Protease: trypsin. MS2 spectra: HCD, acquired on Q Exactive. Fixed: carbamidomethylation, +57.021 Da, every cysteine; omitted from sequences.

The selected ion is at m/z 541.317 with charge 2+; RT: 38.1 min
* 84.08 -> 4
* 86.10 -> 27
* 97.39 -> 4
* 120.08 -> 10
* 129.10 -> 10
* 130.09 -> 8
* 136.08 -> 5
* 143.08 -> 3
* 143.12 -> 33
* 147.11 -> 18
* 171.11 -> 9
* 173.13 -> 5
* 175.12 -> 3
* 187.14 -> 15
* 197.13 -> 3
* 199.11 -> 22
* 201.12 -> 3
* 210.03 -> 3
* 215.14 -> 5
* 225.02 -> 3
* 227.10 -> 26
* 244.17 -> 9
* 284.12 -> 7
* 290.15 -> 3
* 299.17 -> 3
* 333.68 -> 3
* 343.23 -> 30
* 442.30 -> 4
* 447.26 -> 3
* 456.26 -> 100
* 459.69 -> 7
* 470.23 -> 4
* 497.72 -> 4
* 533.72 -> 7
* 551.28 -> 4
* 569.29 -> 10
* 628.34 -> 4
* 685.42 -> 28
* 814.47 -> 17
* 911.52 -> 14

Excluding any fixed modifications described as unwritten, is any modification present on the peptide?
Modifications to report: none.

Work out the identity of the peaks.
147.11 (y1); 343.23 (y3); 442.30 (y4); 685.42 (y7); 814.47 (y8); 911.52 (y9); 456.26 (y9^2+); 171.11 (b2); 129.10 (y1-H2O); 130.09 (y1-NH3); 447.26 (y9-H2O^2+); 143.12 (a2); 197.13 (int(VP)); 199.11 (int(PE-CO)); 227.10 (int(PE)); 284.12 (int(PEG)); 470.23 (int(PEGSV)); 569.29 (int(PEGSVV)); 84.08 (imm(K-NH3))

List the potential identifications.
AVPEGSVVPVK 99%

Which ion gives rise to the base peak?
Peak m/z 456.26 -> y9^2+: the last 9 residues (PEGSVVPVK), charge 2+.

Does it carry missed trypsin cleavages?
No site was missed.

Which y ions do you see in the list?
y1, y3, y4, y7, y8 and y9.